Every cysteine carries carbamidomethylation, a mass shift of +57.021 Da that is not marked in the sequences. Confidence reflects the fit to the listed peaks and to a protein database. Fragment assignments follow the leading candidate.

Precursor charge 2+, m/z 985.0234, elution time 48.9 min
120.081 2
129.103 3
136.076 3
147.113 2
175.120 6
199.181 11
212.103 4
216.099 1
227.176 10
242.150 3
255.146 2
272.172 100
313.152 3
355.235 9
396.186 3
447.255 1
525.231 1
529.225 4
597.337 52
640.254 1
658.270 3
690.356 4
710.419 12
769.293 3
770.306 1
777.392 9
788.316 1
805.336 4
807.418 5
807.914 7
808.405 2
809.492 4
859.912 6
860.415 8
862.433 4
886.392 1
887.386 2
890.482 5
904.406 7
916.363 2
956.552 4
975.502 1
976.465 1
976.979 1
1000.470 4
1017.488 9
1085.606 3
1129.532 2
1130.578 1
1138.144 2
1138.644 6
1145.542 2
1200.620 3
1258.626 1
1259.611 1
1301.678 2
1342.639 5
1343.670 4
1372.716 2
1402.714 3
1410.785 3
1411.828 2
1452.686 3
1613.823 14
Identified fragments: [(175.120, "y1 +R"), (272.172, "y2 +P"), (597.337, "y5 +PLD"), (710.419, "y6 +I"), (809.492, "y7 +V"), (956.552, "y8 +F"), (1085.606, "y9 +E"), (1200.620, "y10 +D"), (1301.678, "y11 +T"), (1402.714, "y12 +T"), (1613.823, "y14 +PN"), (807.418, "y14 2+"), (227.176, "b2 +IL"), (355.235, "b3 +Q"), (1258.626, "b11"), (255.146, "y2-NH3"), (862.433, "y15-H2O 2+"), (199.181, "a2"), (212.103, "int PN"), (216.099, "int NT"), (242.150, "int LQ"), (313.152, "int PNT"), (529.225, "int PNTTD"), (658.270, "int PNTTDE"), (120.081, "F immonium"), (807.914, "y14 2+ isotope")]
Assignment: ILQPNTTDEFVIPLDPR via the M+1 peak (highly likely, 90%)
Molecular formula: C89H142N22O28 | Monoisotopic mass: 1967.0364 Da | Backbone bonds with an ion: 12 of 16 | Organism: Homo sapiens | Residues the ladder does not order: P4-N5, P13-D15

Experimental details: Organism of origin: Homo sapiens. The protease here was trypsin. MS/MS fragmentation: HCD.